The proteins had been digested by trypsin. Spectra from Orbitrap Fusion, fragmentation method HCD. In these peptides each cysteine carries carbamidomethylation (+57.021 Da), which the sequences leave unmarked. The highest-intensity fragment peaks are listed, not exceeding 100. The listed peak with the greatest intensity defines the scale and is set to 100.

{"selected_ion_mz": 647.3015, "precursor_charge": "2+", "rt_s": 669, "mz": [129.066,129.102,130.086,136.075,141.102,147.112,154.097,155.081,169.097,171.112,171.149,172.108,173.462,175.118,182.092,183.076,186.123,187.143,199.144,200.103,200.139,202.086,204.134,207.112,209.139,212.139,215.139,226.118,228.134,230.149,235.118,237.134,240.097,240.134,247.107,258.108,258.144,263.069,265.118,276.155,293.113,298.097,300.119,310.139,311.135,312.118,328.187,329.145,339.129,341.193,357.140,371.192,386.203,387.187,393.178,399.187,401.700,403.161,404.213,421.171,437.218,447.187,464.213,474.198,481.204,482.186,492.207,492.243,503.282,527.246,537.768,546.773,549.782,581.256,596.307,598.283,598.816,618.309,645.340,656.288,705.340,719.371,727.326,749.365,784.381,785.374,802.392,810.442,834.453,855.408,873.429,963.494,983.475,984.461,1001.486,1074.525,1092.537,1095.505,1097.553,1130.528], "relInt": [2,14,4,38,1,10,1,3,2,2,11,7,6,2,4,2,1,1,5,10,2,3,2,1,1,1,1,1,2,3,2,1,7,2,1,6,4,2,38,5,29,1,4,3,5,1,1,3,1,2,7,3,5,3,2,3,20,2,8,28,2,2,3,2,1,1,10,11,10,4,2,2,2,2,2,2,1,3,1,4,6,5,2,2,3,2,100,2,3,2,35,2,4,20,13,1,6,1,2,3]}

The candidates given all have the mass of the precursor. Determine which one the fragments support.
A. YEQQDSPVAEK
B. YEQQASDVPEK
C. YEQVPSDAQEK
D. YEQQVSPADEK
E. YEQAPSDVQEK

YEQAPSDVQEK, candidate E. b and y ions matched to peaks: 8 for A, 8 for B, 9 for C, 8 for D and 15 for E.

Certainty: 99%
Ions assigned:
802.39: y7
136.08: immonium Y
265.12: a2
873.43: y8
293.11: b2
421.17: b3
984.46: y9-NH3
401.70: y7++
129.10: y1-H2O
1001.49: y9
492.24: y9-H2O++
200.10: internal-QA
492.21: b4
503.28: y4
147.11: y1
404.21: y3
240.10: internal-EQ-H2O
172.11: internal-QA-CO
705.34: y6
258.11: internal-EQ
276.16: y2
311.14: internal-EQA-H2O
386.20: y3-H2O
656.29: internal-PSDVQE
527.25: internal-PSDVQ
300.12: internal-PSD
130.09: y1-NH3
983.48: y9-H2O
258.14: y2-H2O
618.31: y5
387.19: y3-NH3
399.19: internal-PSDV
329.15: internal-EQA
784.38: y7-H2O
1130.53: y10
464.21: a4
200.14: internal-VQ-CO
474.20: b4-H2O
393.18: a3
437.22: y8++
403.16: b3-H2O
228.13: internal-VQ
169.10: internal-AP
141.10: internal-AP-CO
Probable co-eluting peptide: VVEESTKELEK (2+), giving b2 199.14, b3 328.19, y7 834.45, y8 963.49, y9 1092.54